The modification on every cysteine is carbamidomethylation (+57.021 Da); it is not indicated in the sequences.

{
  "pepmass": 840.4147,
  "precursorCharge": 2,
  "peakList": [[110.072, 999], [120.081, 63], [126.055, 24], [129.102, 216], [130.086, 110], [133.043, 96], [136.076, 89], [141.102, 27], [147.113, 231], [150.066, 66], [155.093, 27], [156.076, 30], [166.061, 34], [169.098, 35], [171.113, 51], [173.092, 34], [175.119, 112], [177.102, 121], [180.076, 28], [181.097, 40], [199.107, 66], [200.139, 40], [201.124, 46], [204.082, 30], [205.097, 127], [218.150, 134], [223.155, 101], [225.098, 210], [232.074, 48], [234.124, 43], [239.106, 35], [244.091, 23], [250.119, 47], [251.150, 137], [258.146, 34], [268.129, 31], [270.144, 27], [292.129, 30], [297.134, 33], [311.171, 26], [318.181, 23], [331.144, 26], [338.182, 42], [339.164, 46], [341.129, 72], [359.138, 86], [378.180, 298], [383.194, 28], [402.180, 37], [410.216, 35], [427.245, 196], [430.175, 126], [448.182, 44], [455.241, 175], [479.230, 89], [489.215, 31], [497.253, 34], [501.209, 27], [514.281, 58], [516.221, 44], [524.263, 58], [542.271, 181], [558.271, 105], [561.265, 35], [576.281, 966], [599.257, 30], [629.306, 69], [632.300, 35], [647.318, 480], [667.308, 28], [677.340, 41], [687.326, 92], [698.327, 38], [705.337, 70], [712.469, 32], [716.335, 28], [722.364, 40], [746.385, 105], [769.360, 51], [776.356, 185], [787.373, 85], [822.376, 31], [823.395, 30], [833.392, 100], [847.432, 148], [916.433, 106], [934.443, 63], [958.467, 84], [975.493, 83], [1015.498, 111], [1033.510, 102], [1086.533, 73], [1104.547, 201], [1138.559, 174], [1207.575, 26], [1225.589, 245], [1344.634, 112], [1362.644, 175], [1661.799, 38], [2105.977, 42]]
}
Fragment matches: y1 +K 147.113, y2 +A 218.150, y3 +C 378.180, y4 +T 479.230, y5 +P 576.281, y6 +A 647.318, y7 +V 746.385, y8 +T 847.432, y9 +Q 975.493, y10 +Y 1138.559, y11 +S 1225.589, y12 +H 1362.644, b2 +GF 205.097, b3 +L 318.181, b4 +H 455.241, b5 +S 542.271, b6 +Y 705.337, b7 +Q 833.392, b8 +T 934.443, b9 +V 1033.510, b10 +A 1104.547, y1-H2O 129.102, y1-NH3 130.086, y2-H2O 200.139, y2-NH3 201.124, y5-H2O 558.271, y6-H2O 629.306, y9-NH3 958.467, y10-NH3^2 561.265, y11-H2O 1207.575, y12-H2O 1344.634, b5-H2O 524.263, b6-H2O 687.326, b8-H2O 916.433, b9-H2O 1015.498, b10-H2O 1086.533, a2 177.102, a4 427.245, a6 677.340, internal AP-CO 141.102, internal AP 169.098, internal VA 171.113, internal PT-H2O 181.097, internal PT 199.107, internal LH-CO 223.155, internal HS 225.098, internal CA 232.074, internal LH 251.150, internal APT 270.144, internal YQ 292.129, internal LHS 338.182, internal PTC-H2O 341.129, internal PTC 359.138, internal APTC 430.175, internal HSYQ 516.221, imm. H 110.072, imm. F 120.081, imm. C(cam) 133.043, imm. Y 136.076
Proposed peptides:
1. GFLHSYQTVAPTCAK | 99%
Modifications: only the fixed ones
Formula: C75H114N20O22S
Theoretical neutral mass: 1678.8137 Da
Precursor error: +0.7 ppm
Cleavages seen: 13 of 14

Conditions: Organisms in this study: Spodoptera frugiperda and Trichoplusia ni. Experimental condition: strain: Sf21; material: cells; extract: tryptic peptides, high pH reversed-phase prefractionated; method: MaxQuant Andromeda peak list, HCD FTMS. The peptides result from digestion with trypsin. Processing: isotope clusters collapsed and converted to charge 1; other peaks left as measured.